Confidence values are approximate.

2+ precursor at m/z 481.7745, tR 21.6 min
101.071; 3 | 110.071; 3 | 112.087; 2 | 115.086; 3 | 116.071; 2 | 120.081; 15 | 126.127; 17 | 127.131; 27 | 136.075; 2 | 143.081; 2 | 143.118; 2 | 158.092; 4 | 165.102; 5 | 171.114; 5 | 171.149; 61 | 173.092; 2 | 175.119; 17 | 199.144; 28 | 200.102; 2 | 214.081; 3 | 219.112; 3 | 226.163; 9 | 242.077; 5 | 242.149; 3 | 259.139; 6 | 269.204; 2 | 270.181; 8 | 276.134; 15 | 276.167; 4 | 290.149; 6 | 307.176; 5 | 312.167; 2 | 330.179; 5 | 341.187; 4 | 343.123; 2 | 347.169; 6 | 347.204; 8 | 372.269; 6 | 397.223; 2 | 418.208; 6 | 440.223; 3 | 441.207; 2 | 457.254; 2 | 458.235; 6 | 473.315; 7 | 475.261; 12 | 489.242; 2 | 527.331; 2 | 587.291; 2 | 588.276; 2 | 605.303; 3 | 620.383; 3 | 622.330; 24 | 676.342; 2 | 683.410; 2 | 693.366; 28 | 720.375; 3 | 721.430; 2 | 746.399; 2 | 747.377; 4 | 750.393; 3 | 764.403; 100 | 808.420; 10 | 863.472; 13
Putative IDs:
- VVAAFQATR (confidence 99%)
Modifications: none
Elemental formula: C43H71N13O12
Calculated monoisotopic mass: 961.5345 Da
Matched intensity: 75%
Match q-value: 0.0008
Species: Actinosynnema pretiosum
Precursor neutral mass: 961.534 Da
Order not fixed by the main ion series: none
Identified fragments: 101.071 = immonium Q; 112.087 = immonium R-17; 115.086 = int. AA-28; 120.081 = immonium F; 143.081 = int. AA; 143.118 = int. VA-28; 158.092 = y1-17; 171.114 = int. VA; 171.149 = a2; 173.092 = int. AT; 175.119 = y1; 199.144 = b2; 200.102 = int. QA; 219.112 = int. AF; 242.149 = int. VAA; 259.139 = y2-17; 270.181 = b3; 276.134 = int. FQ; 276.167 = y2; 290.149 = int. AAF; 330.179 = y3-17; 347.169 = int. AFQ; 347.204 = y3; 418.208 = int. AAFQ; 457.254 = y4-18; 458.235 = y4-17; 475.261 = y4; 605.303 = y5-17; 622.330 = y5; 676.342 = y6-17; 693.366 = y6; 746.399 = y7-18; 747.377 = y7-17; 764.403 = y7; 863.472 = y8

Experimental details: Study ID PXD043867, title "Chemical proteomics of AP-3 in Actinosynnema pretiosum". The sample material stems from Actinosynnema pretiosum. Sample details: strain: ATCC 31280; material: mycelium cell lysate; genotype: wild type; extract: photoaffinity probe pull-down, streptavidin enrichment; tmt mix: dead-YNE control probe (126) and QG-YNE AP-3 probe (127). Peptides were generated by digestion with trypsin. Peptides were fragmented with HCD and the spectra were recorded on Orbitrap Fusion Lumos.